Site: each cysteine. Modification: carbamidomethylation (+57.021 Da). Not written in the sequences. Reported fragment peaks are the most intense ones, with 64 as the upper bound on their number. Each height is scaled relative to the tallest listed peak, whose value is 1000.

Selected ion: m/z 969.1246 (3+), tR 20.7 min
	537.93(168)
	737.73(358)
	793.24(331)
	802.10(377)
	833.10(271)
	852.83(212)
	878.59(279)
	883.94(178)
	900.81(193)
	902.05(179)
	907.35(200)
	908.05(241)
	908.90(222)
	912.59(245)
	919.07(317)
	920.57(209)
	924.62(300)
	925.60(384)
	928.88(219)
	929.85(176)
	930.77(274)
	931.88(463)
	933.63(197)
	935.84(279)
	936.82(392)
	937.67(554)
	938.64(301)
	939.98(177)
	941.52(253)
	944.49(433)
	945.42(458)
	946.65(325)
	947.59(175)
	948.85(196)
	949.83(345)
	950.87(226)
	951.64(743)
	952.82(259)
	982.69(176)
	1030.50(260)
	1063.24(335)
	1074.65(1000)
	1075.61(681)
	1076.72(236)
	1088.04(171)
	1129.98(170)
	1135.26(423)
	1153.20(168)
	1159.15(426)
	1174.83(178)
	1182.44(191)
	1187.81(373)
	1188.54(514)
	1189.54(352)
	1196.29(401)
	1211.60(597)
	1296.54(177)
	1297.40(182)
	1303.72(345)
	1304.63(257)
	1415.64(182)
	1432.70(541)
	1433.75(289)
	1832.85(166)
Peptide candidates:
1) DAQSLSEDRGEDEPSSQPVTSQTVSKK (strong, 90%)
Calculated monoisotopic mass: 2904.3585 Da
Matched intensity: 34%
Cleavages seen: 11 of 26
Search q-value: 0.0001
Protein: Torsin-1A-interacting protein 1 (Tor1aip1, Q5PQX1)
Protein positions: 152-178
Residues whose order the peaks leave open: D1-Q3, S4-L5, S6-E7, R9-E11, P14-S16, P18-V19, T20-K26
Explained peaks: y(8)+ at 878.59 | y(10)+ at 1074.65 | y(10)++ at 537.93 | y(14)++ at 737.73 | y(15)++ at 802.10 | y(19)++ at 1030.50 | y(20)++ at 1088.04 | y(22)++ at 1196.29 | y(24)++ at 1296.54 | b(11)+ at 1188.54 | b(12)+ at 1303.72 | b(13)+ at 1432.70 | b(16)++ at 852.83 | b(26)+++ at 920.57 | y(25)+++ or b(17)-H2O++ at 907.35 | y(10)+ M+1 at 1075.61 | b(11)+ M+1 at 1189.54 | b(12)+ M+1 at 1304.63 | b(13)+ M+1 at 1433.75

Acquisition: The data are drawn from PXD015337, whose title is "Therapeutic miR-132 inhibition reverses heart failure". Source organism: Rattus norvegicus. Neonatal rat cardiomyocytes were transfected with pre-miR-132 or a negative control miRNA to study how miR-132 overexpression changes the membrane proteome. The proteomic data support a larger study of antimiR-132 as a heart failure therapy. Proteins were subjected to digestion with trypsin. Analysis was carried out on Orbitrap Fusion Lumos. Fragment tolerance: 0.5 m/z.